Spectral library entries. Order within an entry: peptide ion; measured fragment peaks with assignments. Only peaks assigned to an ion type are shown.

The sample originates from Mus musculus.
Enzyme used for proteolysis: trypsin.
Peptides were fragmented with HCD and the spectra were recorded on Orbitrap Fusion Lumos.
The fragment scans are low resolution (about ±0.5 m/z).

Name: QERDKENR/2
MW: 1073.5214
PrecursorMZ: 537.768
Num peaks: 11
175.2 19 y1
289.2 22 y2
409.4 16 y6²⁺
414.2 7 b3
464.9 51 y7-H2O²⁺
473.8 80 y7²⁺
511.3 9 b4-H2O
528.7 100 prec-H2O²⁺
546.3 21 y4
786.3 16 b6
787.3 6 b6 13C
Match confidence: 99%

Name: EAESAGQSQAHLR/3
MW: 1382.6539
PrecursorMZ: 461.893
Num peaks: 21
102.0 30 a1
173.2 45 a2
175.1 37 y1
183.1 47 b2-H2O
201.1 23 b2
288.2 33 y2
356.3 36 y6²⁺
399.1 18 b4-H2O
420.3 16 y7²⁺
425.3 33 y3
448.7 100 y8²⁺
456.2 22 prec-H2O³⁺
484.5 73 y9²⁺
496.2 71 y4
497.2 21 y4 13C
527.9 50 y10²⁺
592.4 20 y11²⁺
624.4 31 y5
711.3 93 y6
712.3 31 y6 13C
896.4 27 y8
Match confidence: 99%

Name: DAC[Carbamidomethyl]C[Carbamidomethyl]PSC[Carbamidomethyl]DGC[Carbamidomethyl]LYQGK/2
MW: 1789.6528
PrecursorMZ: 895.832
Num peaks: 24
129.2 15 y1-H2O
147.1 26 y1
159.1 20 a2
187.1 51 b2
204.2 85 y2
314.1 29 y3-H2O
315.1 43 y3-NH3
319.1 12 a3
329.2 17 b3-H2O
332.2 37 y3
347.1 100 b3
495.1 46 y4
507.0 14 b4
608.3 38 y5
609.2 11 y5 13C
643.0 46 y11²⁺
723.0 37 y12²⁺
803.0 15 y13²⁺
825.3 39 y7
826.4 22 y7 13C
940.4 25 y8
941.3 13 y8 13C
1284.5 39 y11
1285.7 26 y11 13C
Match confidence: 99%